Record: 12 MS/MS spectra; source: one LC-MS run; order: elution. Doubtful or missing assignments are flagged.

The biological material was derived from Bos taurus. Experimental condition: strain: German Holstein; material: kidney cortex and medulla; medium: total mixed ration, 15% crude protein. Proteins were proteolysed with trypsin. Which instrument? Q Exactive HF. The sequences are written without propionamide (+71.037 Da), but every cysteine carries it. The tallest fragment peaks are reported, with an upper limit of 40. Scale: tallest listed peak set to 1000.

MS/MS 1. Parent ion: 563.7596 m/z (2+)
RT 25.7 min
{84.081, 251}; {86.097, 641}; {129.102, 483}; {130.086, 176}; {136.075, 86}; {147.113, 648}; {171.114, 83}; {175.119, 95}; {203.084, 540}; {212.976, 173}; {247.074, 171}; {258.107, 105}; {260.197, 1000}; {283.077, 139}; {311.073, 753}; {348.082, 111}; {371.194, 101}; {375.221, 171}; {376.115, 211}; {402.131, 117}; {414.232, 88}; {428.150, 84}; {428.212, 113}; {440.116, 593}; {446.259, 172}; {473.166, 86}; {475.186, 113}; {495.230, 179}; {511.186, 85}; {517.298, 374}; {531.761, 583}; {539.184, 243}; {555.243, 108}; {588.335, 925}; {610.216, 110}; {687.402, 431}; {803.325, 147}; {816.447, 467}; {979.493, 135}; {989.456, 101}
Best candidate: M(+15.99)M(+31.99)EVAAADIK (probable, 90%)
Fragment matches: imm(K-NH3) (84.081); imm(L/I) (86.097); y1-H2O (129.102); y1-NH3 (130.086); y1 (147.113); int(VA) (171.114); b2-CH4SO (247.074); int(AAD) (258.107); y2 (260.197); a2 (283.077); b2 (311.073); int(EVAA) (371.194); y3 (375.221); b3-CH4SO (376.115); b3 (440.116); y4 (446.259); b4-CH4SO (475.186); a4 (511.186); y5 (517.298); prec-CH4SO++ (531.761); b4 (539.184); prec-NH3++ (555.243); y6 (588.335); b5 (610.216); y7 (687.402); b8-CH4SO (803.325); y8 (816.447)

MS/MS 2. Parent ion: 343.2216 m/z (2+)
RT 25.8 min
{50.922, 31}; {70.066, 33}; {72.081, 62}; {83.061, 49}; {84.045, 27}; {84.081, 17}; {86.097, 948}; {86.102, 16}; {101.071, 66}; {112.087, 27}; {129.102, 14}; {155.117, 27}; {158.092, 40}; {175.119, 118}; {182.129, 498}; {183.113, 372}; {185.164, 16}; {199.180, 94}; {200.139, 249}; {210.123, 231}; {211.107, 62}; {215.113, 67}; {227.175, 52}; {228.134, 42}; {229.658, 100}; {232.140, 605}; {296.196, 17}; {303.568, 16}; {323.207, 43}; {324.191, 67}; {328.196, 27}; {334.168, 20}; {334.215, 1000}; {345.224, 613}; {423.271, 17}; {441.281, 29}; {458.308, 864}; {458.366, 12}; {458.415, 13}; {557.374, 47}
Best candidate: unidentified

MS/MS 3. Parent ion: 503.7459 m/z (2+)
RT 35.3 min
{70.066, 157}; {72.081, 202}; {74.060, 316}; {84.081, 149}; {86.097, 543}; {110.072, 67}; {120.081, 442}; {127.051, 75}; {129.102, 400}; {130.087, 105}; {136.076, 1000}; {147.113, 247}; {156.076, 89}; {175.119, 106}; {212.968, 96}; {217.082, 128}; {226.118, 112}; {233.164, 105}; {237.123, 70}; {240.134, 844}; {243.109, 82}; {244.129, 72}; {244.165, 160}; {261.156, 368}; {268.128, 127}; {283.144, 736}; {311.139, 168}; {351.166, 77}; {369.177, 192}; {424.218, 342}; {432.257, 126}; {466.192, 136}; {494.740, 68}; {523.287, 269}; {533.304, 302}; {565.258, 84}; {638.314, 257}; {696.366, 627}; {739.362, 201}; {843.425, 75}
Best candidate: D(-18.01)GLTDVYNK (probable, 85%)
Fragment matches: imm(V) (72.081); imm(T) (74.060); imm(K-NH3) (84.081); imm(L/I) (86.097); a2 (127.051); y1-H2O (129.102); y1-NH3 (130.087); imm(Y) (136.076); y1 (147.113); int(TD) (217.082); a3 (240.134); y2-NH3 (244.129); y2 (261.156); b3 (268.128); b4-H2O (351.166); b4 (369.177); y3 (424.218); b5-H2O (466.192); prec-H2O++ (494.740); y4 (523.287); b6-H2O (565.258); y5 (638.314); y6 (739.362)

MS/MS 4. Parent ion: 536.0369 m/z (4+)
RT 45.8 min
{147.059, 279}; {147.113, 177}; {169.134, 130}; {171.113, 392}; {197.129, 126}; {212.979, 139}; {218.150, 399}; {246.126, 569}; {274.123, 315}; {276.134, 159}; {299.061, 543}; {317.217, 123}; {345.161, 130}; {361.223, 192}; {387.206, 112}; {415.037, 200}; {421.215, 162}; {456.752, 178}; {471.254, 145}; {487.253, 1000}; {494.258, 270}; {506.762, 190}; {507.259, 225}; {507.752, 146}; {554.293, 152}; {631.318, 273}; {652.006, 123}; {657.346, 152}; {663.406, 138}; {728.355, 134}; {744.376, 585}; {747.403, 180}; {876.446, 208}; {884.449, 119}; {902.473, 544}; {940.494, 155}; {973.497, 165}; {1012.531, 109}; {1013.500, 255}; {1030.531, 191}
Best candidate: AVCVLKGDGPVQGTIHFEAK isolated at M+1 (probable, 90%)
Fragment matches: y1 (147.113); b2 (171.113); y2 (218.150); b3 (345.161); int(CVL) (387.206); y4 (494.258); y9-H2O++ (506.762); y9-NH3++ (507.259); y5 (631.318); y18+++ (657.346); y8 (902.473); y9-H2O (1012.531); y9-NH3 (1013.500); y9 (1030.531)

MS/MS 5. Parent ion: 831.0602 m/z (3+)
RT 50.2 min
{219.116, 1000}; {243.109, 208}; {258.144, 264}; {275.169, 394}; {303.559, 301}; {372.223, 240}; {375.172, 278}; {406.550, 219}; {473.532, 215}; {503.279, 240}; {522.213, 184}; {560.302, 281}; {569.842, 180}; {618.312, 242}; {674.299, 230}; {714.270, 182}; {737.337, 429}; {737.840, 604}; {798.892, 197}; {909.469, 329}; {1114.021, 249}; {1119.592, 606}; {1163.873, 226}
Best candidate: M(+15.99)VQNNQGAYFSDPIYKDIDQK isolated at M+1 (probable, 90%)
Fragment matches: a2 (219.116); int(QN) (243.109); y2-NH3 (258.144); y2 (275.169); b3 (375.172); y4 (503.279); y9++ (560.302); y5 (618.312); b6-NH3 (714.270); y7 (909.469); y19-NH3++ (1114.021); y9 (1119.592)

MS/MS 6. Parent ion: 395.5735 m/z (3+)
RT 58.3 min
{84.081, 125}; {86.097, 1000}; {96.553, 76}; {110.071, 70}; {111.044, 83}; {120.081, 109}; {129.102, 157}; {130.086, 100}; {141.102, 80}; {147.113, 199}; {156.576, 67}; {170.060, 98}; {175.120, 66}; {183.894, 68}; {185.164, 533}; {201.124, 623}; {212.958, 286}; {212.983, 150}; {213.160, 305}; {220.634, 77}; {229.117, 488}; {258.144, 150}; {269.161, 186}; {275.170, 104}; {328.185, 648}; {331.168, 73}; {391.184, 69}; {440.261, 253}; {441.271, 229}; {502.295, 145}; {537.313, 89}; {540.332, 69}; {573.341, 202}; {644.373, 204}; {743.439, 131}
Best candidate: DLVIVAANLQK isolated at M+1 (secure, 99%)
Fragment matches: imm(K-NH3) (84.081); imm(L/I) (86.097); y1-H2O (129.102); y1-NH3 (130.086); y1 (147.113); int(LV-CO) (185.164); a2 (201.124); int(LV) (213.160); b2 (229.117); y2-NH3 (258.144); y2 (275.170); b3 (328.185); b4 (441.271); y4 (502.295); b5 (540.332); y5 (573.341); y6 (644.373); y7 (743.439)

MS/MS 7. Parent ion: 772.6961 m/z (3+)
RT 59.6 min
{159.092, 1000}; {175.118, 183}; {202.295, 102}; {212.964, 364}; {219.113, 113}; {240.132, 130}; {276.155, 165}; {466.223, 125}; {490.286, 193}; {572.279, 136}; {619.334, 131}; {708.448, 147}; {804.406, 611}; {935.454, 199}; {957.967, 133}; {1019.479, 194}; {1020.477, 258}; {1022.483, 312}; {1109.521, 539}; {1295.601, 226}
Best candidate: QDKAEAFASAWSSMGQETIEK isolated at M+2 (probable, 90%)
Fragment matches: imm(W) (159.092); int(AF) (219.113); y2 (276.155); y4 (490.286); b5 (572.279); y5 (619.334); y7 (804.406); y8 (935.454); b10 (1019.479); b10 M+1 (1020.477); y9 (1022.483); y10 (1109.521); y11 (1295.601)

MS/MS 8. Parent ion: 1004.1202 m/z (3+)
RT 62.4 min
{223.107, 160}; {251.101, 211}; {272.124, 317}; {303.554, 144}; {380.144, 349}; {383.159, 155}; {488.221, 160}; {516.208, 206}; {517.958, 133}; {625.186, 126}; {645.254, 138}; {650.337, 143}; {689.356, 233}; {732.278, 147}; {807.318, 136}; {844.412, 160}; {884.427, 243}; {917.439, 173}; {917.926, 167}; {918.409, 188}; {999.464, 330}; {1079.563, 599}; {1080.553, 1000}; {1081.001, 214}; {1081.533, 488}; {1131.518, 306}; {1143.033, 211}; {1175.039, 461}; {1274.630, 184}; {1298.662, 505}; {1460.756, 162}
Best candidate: VGDFNESTYYM(+15.99)EGNLGHPVFQTQ(+0.98)FGR (uncertain, 45%); alternatively VGDFNESTYYM(+15.99)EGNLGHPVFQ(+0.98)TQFGR (uncertain, 40%)
Positional isomers that this scan does not fully resolve.
Fragment matches, assuming the first: b3 (272.124); b5-NH3 (516.208); b6-NH3 (645.254); b7-NH3 (732.278); y15++ (844.412); y7 (884.427); y16++ (917.926); y17++ (999.464); y9 (1080.553); y18++ (1081.001); y19++ (1131.518); y20-CH4SO++ (1143.033); y20++ (1175.039); y11 (1274.630)

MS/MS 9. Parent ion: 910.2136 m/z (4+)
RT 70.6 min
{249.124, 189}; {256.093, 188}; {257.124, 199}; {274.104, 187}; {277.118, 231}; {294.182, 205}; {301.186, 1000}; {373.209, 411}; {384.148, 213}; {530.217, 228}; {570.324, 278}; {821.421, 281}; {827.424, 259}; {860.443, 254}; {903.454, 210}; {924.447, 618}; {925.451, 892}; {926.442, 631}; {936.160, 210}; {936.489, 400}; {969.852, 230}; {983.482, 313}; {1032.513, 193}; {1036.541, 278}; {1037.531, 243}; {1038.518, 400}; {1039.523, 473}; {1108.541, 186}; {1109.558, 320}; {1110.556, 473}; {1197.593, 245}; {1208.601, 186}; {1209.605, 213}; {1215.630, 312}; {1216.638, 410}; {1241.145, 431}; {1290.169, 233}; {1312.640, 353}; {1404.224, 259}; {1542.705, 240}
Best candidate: DASQQSNVNLVNAM(+15.99)LLVKEAGLDVTTSHNPATPGK isolated at M+2 (uncertain, 45%); alternatively DASQQSNVN(+0.98)LVNAM(+15.99)LLVKEAGLDVTTSHNPATPGK isolated at M+1 (outside chance, 20%); alternatively DASQQSNVNLVN(+0.98)AM(+15.99)LLVKEAGLDVTTSHNPATPGK isolated at M+1 (outside chance, 15%); alternatively DASQQSN(+0.98)VNLVNAM(+15.99)LLVKEAGLDVTTSHNPATPGK isolated at M+1 (outside chance, 5%)
Either deamidation, or the instrument picked a heavier isotope.
Fragment matches, assuming the first: b3-H2O (256.093); b3 (274.104); y3 (301.186); b4-H2O (384.148); b5 (530.217); y6 (570.324); y8 (821.421); y24+++ (827.424); y25+++ (860.443); y18-NH3++ (903.454); y27+++ (936.160); y27+++ M+1 (936.489); y11 (1110.556); y12 (1209.605); y25++ (1290.169)

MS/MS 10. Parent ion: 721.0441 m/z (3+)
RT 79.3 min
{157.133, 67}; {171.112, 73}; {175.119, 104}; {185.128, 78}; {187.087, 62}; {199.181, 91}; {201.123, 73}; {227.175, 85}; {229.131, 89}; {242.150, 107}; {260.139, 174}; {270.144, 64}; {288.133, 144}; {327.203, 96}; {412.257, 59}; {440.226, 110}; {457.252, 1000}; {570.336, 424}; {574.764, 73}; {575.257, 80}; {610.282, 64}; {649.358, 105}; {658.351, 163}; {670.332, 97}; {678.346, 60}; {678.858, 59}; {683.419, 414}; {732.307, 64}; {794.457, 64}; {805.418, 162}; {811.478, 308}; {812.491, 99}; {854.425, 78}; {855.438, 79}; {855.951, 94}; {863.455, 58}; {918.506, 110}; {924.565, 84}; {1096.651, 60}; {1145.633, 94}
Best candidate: TWW(+15.99)NQFSVTALQLLPANR (favoured, 70%)
Fragment matches: int(AL-CO) (157.133); y1 (175.119); int(AL) (185.128); int(LL-CO) (199.181); int(VT) (201.123); int(LL) (227.175); y4++ (229.131); int(LQ) (242.150); a2 (260.139); b2 (288.133); y4-NH3 (440.226); y4 (457.252); y5 (570.336); y6 (683.419); b5 (732.307); y7-NH3 (794.457); y7 (811.478); y8 (924.565); y10 (1096.651)

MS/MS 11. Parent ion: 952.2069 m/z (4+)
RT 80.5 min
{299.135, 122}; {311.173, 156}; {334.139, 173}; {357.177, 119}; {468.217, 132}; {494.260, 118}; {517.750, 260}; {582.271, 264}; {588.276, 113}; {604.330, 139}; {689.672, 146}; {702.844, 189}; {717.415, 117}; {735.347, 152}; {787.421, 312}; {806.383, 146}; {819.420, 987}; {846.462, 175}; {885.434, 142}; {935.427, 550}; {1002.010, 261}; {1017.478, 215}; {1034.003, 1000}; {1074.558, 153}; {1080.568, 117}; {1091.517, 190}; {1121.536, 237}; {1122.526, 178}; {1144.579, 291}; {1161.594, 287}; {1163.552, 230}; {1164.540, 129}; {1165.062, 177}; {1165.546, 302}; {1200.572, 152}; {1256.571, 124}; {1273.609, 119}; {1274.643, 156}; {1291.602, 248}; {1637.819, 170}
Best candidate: NPVNYFAEVEQLAFDPSNMPPGIEPSPDKM(+15.99)LQGR isolated at M+2 (favoured, 70%); alternatively PNVNYFAEVEQLAFDPSNMPPGIEPSPDKM(+15.99)LQGR isolated at M+2 (outside chance, 15%)
The order of two neighbouring residues is in doubt.
Fragment matches, assuming the first: int(PSN) (299.135); b3 (311.173); int(AFD) (334.139); int(VEQ) (357.177); int(PPGIE) (494.260); b5 (588.276); y19+++ (689.672); b6 (735.347); y15-CH4SO++ (787.421); b7 (806.383); y15++ (819.420); b8 (935.427); y19-CH4SO++ (1002.010); b9-NH3 (1017.478); y19++ (1034.003); y20++ (1091.517); y10 (1144.579); y21++ (1165.062); y22++ (1200.572); b11 (1291.602); y15 (1637.819)

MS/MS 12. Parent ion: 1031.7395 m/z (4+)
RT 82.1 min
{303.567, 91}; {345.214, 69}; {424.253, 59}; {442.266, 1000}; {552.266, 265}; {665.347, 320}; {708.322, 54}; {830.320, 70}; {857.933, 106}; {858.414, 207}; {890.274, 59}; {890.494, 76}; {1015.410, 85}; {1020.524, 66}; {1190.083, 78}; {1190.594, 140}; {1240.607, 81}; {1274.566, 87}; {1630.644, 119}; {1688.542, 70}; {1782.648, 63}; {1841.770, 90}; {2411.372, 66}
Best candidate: GQEEGGGWDVEEDLELPPELDIPPGAAGGAEDGFFVPPTK isolated at M+2 (uncertain, 60%)
Fragment matches: y3 (345.214); y4-H2O (424.253); y4 (442.266); int(PPELD) (552.266); int(PPELDI) (665.347); y18++ (857.933); b10 (1015.410); y24++ (1190.083); y24++ M+1 (1190.594); b15 (1630.644)